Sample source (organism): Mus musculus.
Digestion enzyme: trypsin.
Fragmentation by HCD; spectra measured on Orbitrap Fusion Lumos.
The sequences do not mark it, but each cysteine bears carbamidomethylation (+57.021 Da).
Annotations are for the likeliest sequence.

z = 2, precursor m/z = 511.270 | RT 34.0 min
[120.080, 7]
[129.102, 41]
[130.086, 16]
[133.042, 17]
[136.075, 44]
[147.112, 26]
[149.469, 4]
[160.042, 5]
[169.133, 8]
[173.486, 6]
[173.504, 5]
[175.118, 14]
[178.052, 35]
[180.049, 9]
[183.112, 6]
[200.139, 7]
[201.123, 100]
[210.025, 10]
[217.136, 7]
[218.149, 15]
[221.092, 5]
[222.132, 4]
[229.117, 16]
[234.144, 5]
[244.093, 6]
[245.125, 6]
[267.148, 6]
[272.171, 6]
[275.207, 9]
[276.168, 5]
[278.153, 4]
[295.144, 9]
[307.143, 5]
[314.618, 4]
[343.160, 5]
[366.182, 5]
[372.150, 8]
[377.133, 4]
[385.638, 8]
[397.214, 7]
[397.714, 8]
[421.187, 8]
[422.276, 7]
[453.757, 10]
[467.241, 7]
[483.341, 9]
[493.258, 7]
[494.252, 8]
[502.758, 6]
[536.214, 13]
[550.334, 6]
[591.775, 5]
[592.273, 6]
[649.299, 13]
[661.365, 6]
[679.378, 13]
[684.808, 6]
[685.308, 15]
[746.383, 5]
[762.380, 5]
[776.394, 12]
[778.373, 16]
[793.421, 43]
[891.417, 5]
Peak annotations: {"a2": 201.123, "y6": 793.421, "y1-H2O": 129.102, "y1": 147.112, "y1-NH3": 130.086, "b2": 229.117, "y5": 679.378, "y6-NH3": 776.394, "y7(2+)": 453.757, "y2": 275.207, "int NEQ": 372.150, "immonium F": 120.080, "y6(2+)": 397.214, "y3": 422.276, "p-NH3(2+)": 502.758, "y5-H2O": 661.365, "y4": 550.334, "b3": 343.160}
Best match: DLNEQFKK - confident, 99%
Modified residues: none | Formula: C45H72N12O15 | Source protein: Cullin-1 (Cul1, Q9WTX6) | Protein's organism: Mus musculus | Neutral mass: 1020.525 Da